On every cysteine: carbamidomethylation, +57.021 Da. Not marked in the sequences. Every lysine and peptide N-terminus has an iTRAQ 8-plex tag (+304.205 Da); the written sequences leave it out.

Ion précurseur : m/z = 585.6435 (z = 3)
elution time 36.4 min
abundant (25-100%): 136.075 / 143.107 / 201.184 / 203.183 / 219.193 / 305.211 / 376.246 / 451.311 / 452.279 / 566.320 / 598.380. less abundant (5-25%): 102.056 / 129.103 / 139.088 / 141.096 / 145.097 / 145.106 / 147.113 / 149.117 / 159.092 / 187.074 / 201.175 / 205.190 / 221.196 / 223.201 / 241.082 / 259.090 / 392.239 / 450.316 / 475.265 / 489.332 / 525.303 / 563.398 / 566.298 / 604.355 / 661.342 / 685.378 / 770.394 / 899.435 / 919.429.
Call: FNFGEEEFK
Estimated probability: 0.98
Other contenders: -
Mods: only the fixed ones; Calculated mass: 1753.9137 Da; Backbone bonds with an ion: 4 of 8; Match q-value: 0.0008; Species: Felis catus; Neutral mass: 1753.909 Da
Matched peaks: 451.311 y1+ | 598.380 y2+ | 452.279 b1+ | 566.320 b2+ | 102.056 immonium E | 305.211 whole tag

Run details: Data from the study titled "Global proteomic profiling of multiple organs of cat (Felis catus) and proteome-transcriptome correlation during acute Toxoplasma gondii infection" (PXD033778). Source species: Felis catus. The sample was digested using trypsin. The measurements were made on TripleTOF 5600.